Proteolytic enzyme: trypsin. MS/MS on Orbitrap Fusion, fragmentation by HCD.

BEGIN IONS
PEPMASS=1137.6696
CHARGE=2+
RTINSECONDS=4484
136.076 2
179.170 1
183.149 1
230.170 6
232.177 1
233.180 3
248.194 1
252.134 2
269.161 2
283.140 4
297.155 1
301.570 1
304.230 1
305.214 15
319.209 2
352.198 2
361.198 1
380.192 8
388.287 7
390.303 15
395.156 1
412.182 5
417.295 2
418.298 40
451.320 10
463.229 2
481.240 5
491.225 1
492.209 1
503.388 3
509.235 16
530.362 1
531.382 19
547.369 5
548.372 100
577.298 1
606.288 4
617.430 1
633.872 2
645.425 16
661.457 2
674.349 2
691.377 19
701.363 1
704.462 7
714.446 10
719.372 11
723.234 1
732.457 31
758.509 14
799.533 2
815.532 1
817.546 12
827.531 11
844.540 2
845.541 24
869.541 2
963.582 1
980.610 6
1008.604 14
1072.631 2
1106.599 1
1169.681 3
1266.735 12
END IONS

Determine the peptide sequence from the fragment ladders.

From precursor m/z 1137.6696 and charge 2+, the neutral mass comes to 2273.325 Da.

y ions in order from the C-terminus, measured from water plus a proton (19.018):
y1 451.320: +432.302 = K(+304.21)
y2 548.372: +97.052 = P
y3 661.457: +113.085 = L/I
y4 758.509: +97.052 = P
y(n) 1072.631: +314.122 = tentatively Q + W, order unknown
y(n) 1169.681: +97.050 = P
y(n) 1266.735: +97.054 = P
What is left from the last y ion to MH+: 1007.60 = a gap of unknown composition

b ladder from the N-terminus, baseline proton = 1.007:
b1 418.298: +417.291 = L/I with the terminal +304.21
b2 531.382: +113.084 = L/I
b3 645.425: +114.043 = N
b4 732.457: +87.032 = S
b5 845.541: +113.084 = L/I
b6 1008.604: +163.063 = Y

That gives (tmtpro)-LLNSLYPP<gap 314.122>PLPK(tmtpro); these steps do not settle the rest. Any L could be I.

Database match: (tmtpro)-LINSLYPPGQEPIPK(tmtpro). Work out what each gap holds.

314.122 = GQE (calculated 314.123)
Total: 2273.328 Da calculated, 2273.325 Da from the precursor.

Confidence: very high, 99%
Peak annotations: 451.320 y1, 548.372 y2, 661.457 y3, 758.509 y4, 1072.631 y7, 1169.681 y8, 1266.735 y9, 633.872 y9^2+, 418.298 b1, 531.382 b2, 645.425 b3, 732.457 b4, 845.541 b5, 1008.604 b6, 530.362 y2-H2O, 869.541 y5-H2O, 714.446 b4-H2O, 827.531 b5-H2O, 390.303 a1, 503.388 a2, 617.430 a3, 704.462 a4, 817.546 a5, 980.610 a6, 252.134 int. PPG, 283.140 int. PGQ, 380.192 int. PPGQ, 412.182 int. PGQE, 509.235 int. PPGQE, 606.288 int. PPGQEP, 136.076 imm. Y, 305.214 whole tag